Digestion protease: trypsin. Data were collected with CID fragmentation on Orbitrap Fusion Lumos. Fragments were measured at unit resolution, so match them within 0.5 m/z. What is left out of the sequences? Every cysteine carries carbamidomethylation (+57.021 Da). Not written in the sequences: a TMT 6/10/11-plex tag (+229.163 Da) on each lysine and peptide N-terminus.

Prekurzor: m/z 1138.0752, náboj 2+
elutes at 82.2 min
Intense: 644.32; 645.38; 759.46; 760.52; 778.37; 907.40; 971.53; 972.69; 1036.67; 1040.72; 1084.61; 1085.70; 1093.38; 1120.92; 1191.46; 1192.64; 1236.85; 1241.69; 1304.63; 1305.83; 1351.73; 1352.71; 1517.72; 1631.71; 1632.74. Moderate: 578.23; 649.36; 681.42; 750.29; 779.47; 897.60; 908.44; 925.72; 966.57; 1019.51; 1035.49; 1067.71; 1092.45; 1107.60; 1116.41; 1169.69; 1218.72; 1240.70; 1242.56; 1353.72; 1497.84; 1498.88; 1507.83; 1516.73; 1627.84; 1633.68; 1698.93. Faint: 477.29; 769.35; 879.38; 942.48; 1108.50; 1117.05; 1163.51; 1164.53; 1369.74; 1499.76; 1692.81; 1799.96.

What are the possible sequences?
#1 SCTAEEQGVLPDDLSGVIR - confident, 99%

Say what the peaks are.
477.29 b2 | 578.23 b3 | 644.32 y6 | 645.38 y6+i | 649.36 b4 | 750.29 a5 | 759.46 y7 | 760.52 y7+i | 778.37 b5 | 779.47 b5+i | 879.38 a6 | 907.40 b6 | 908.44 b6+i | 971.53 y9 | 1035.49 b7 | 1084.61 y10 | 1092.45 b8 | 1163.51 a9 | 1191.46 b9 | 1240.70 y12 | 1304.63 b10 | 1497.84 y14 | 1516.73 b12 | 1631.71 b13

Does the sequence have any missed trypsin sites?
It has none.

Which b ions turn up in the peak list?
b2, b3, b4, b5, b6, b7, b8, b9, b10, b12 and b13.

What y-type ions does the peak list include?
y6, y7, y9, y10, y12 and y14.